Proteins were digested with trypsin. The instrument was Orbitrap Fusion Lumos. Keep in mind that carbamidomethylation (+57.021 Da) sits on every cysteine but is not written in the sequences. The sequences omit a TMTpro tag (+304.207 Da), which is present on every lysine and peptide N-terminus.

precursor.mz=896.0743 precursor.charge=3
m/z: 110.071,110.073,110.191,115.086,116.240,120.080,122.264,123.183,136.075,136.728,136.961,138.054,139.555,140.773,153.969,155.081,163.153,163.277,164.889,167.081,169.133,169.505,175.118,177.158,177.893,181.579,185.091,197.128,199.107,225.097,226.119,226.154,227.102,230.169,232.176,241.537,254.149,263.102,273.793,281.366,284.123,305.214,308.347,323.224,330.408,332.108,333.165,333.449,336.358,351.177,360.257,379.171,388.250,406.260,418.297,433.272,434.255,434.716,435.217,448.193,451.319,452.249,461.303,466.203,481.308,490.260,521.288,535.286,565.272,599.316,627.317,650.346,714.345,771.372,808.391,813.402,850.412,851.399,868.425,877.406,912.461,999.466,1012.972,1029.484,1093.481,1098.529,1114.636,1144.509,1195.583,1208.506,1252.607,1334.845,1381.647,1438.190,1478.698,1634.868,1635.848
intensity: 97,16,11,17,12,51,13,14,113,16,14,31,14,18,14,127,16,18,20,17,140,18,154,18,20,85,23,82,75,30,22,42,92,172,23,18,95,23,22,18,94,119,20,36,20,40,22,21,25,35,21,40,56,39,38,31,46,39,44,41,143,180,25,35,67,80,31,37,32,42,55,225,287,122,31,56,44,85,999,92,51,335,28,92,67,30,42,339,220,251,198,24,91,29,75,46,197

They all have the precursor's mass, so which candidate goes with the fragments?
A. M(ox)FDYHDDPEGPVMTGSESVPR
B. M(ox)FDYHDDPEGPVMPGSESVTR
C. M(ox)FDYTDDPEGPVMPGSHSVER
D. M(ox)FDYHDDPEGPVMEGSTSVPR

C. Matched fragment ions of the b and y series: 5 for A, 5 for B, 18 for C and 5 for D.

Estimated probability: 98%
Fragment ions: 110.071: Imm-H | 120.080: Imm-F | 136.075: Imm-Y | 155.081: internal-GP | 169.133: internal-PV-28 | 175.118: y1 | 197.128: internal-PV | 199.107: internal-PE-28 | 225.097: internal-SH | 227.102: internal-PE | 254.149: internal-GPV | 263.102: internal-FD | 284.123: internal-PEG | 305.214: intact tag | 332.108: internal-TDD | 379.171: internal-PGSH | 434.716: y8(2+) | 435.217: y8(2+) 13C | 452.249: b1 | 466.203: internal-PGSHS | 490.260: y4 | 565.272: internal-PGSHSV | 599.316: b2 | 627.317: y5 | 650.346: b3-64 | 714.345: b3 | 771.372: y7 | 850.412: y8-18 | 851.399: y8-17 | 868.425: y8 | 877.406: b4 | 999.466: y9 | 1029.484: b6-64 | 1093.481: b6 | 1098.529: y10 | 1144.509: b7-64 | 1195.583: y11 | 1208.506: b7 | 1252.607: y12 | 1381.647: y13 | 1478.698: y14